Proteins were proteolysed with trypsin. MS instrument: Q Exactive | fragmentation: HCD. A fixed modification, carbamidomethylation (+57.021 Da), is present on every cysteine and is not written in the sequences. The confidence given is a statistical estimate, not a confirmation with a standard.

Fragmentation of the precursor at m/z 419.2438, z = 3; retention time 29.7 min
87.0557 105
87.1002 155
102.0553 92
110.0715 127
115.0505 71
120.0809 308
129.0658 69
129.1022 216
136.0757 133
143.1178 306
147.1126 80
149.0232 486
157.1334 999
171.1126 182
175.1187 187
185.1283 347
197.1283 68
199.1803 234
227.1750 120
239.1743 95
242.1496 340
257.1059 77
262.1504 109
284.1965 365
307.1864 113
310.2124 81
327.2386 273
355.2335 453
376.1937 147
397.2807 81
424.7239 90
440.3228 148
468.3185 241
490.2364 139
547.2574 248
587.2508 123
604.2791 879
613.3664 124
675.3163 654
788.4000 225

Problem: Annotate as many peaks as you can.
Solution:
y1	175.12
y2	262.15
y3	376.19
y4	490.24
y5	547.26
y6	604.28
y7	675.32
y8	788.40
b2	185.13
b3	242.15
b4	355.23
b5	468.32
y6-NH3	587.25
a2	157.13
a4	327.24
a5	440.32
internal GG	115.05
internal AG	129.07
internal IG-CO	143.12
internal IG	171.11
internal II-CO	199.18
internal II	227.18
internal IGI	284.20
internal IGII	397.28
Imm-N	87.06

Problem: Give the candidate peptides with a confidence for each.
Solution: AIGIILAGGNNSR [99%]

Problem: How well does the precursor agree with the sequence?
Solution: Expected m/z 419.2421; deviation +4.1 ppm.